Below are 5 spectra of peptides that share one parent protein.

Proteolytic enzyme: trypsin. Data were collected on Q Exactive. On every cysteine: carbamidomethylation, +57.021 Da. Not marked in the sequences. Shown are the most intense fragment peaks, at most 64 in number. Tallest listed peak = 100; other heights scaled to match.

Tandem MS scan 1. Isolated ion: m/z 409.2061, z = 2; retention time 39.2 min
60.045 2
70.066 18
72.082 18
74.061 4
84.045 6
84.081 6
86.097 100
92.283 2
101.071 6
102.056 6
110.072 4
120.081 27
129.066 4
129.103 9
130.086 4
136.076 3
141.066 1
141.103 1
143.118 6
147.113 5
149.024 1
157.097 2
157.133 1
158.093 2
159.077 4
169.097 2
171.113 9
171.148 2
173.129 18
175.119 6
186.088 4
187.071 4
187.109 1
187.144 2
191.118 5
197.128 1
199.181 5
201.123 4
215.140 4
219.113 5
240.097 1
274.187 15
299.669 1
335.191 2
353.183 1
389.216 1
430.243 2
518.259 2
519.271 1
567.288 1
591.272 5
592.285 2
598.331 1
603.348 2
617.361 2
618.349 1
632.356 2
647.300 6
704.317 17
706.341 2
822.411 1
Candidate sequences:
#1 LGEEDVR: near certain
Interpreted peaks: y1 +R 175.119, y2 +V 274.187, y3 +D 389.216, y4 +E 518.259, y5 +E 647.300, y6 +G 704.317, b2 +LG 171.113, y1-NH3 158.093, a2 143.118, int(GE-CO) 159.077, int(GE) 187.071, imm V 72.082, imm E-H2O 84.045, imm L/I 86.097, imm E 102.056

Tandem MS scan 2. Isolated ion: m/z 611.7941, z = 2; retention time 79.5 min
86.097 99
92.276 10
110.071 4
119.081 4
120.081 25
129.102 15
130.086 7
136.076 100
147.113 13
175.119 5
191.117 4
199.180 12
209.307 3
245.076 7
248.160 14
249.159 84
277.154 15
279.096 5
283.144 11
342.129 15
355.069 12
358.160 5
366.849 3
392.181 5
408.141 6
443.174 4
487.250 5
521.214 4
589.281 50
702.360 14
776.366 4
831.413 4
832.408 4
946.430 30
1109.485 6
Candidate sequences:
#1 LYDELPEDTK: near certain
Interpreted peaks: y1 +K 147.113, y2 +T 248.160, y5 +PED 589.281, y6 +L 702.360, y7 +E 831.413, y8 +D 946.430, y9 +Y 1109.485, b2 +LY 277.154, b3 +D 392.181, b4 +E 521.214, y1-H2O 129.102, y1-NH3 130.086, a2 249.159, int(DE) 245.076, int(YD) 279.096, int(PED) 342.129, int(DEL) 358.160, int(YDE) 408.141, int(PEDT) 443.174, imm L/I 86.097, imm Y 136.076

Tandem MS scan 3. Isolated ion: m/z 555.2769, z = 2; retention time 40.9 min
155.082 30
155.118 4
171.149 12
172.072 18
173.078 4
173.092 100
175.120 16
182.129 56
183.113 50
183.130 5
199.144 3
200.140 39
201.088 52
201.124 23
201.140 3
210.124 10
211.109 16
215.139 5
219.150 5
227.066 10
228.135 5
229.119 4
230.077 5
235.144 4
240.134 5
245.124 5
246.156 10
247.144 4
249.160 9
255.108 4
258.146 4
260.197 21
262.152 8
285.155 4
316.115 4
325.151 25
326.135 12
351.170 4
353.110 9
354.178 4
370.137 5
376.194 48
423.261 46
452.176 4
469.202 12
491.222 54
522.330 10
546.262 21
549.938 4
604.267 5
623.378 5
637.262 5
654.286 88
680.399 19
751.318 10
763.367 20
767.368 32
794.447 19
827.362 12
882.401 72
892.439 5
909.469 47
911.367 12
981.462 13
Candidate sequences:
#1 AEDNGTVYLK: near certain
Interpreted peaks: y2 +LK 260.197, y3 +Y 423.261, y4 +V 522.330, y5 +T 623.378, y6 +G 680.399, y7 +N 794.447, y8 +D 909.469, b2 +AE 201.088, b3 +D 316.115, y8-NH3 892.439, a2 173.092, int(GTV-H2O) 240.134, int(GTV) 258.146
Apparently also in the isolation window: QVDLYDNSR [z=2] - y1 175.120, b2 228.135, y2 262.152, y3 376.194, y4 491.222, y5 654.286, y6 767.368, y7 882.401, y8 981.462

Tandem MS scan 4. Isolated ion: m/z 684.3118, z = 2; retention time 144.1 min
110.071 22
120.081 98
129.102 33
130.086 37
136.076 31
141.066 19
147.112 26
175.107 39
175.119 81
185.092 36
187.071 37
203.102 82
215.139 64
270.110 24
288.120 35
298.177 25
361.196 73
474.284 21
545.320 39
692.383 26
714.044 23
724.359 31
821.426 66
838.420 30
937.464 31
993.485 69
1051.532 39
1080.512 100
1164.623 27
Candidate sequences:
#1 ADTSGDEFALWR: near certain
Interpreted peaks: y1 +R 175.119, y2 +W 361.196, y3 +L 474.284, y4 +A 545.320, y5 +F 692.383, y6 +E 821.426, y8 +GD 993.485, y9 +S 1080.512, b2 +AD 187.071, b3 +T 288.120, b3-H2O 270.110, imm F 120.081

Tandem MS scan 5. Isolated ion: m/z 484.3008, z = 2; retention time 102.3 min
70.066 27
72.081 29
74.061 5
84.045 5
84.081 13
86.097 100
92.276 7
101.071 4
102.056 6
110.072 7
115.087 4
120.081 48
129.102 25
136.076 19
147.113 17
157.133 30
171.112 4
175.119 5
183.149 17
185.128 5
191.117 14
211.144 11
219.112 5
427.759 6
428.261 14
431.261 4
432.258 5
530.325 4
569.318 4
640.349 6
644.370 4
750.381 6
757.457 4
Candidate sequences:
#1 IPINVLGGGK: near certain
Interpreted peaks: y1 +K 147.113, y5 431.261, y6 +V 530.325, y7 +N 644.370, y8 +I 757.457, y9++ +P 427.759, b2 +IP 211.144, y1-H2O 129.102, a2 183.149, int(LG) 171.112, imm P 70.066, imm V 72.081, imm K-NH3 84.081, imm L/I 86.097

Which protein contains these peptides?
Metallo-beta-lactamase domain-containing protein (THAPSDRAFT_30659, B8CFH4, Thalassiosira pseudonana).

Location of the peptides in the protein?
LGEEDVR (134-140), LYDELPEDTK (193-202), ADTSGDEFALWR (234-245), AEDNGTVYLK (274-283), IPINVLGGGK (284-293).

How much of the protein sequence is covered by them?
Of the 293 residues in the protein, the peptides cover 49, or 17%.